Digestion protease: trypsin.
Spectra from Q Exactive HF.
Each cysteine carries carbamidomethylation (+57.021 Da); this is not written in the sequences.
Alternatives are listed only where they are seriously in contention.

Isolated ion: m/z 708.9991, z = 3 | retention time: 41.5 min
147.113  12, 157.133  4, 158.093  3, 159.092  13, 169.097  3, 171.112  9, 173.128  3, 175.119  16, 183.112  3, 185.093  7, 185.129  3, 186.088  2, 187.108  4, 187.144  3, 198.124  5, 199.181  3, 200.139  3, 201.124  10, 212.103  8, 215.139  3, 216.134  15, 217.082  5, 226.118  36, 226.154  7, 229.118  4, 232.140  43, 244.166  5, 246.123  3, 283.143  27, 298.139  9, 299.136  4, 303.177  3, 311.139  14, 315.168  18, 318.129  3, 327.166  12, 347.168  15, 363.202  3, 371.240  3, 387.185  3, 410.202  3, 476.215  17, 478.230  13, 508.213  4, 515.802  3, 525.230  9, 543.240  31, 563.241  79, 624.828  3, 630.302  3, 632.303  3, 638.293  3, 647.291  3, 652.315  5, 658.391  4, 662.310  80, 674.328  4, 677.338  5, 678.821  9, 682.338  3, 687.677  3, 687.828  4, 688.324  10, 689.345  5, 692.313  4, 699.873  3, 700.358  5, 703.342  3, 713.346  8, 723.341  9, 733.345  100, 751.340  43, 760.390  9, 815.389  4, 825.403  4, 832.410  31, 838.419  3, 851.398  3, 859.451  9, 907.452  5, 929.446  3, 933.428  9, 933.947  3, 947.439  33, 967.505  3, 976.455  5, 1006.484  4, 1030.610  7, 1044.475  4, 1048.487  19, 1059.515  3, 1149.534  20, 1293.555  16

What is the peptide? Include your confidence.
SKFDSWPQSTN(deam)VAVTEDGR [0.90]

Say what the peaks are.
158.093 y1-NH3, 159.092 immonium W, 175.119 y1, 198.124 b2-H2O, 216.134 b2, 232.140 y2, 347.168 y3, 363.202 b3, 387.185 int TN(deam)VA, 476.215 y4, 478.230 b4, 630.302 y12-H2O++, 678.821 y13-H2O++, 687.828 y13++, 751.340 b6, 815.389 y15-H2O++, 825.403 b15++, 947.439 b17++, 976.455 b8, 1149.534 y11

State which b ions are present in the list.
b2, b3, b4, b6, b8, b15 and b17.

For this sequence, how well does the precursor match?
By calculation the m/z is 708.9993, which means an error of -0.2 ppm.

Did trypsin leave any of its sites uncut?
The sequence shows 1: after K2.

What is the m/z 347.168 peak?
m/z 347.168 is labelled y3, which refers to the last 3 residues (DGR), charge 1+.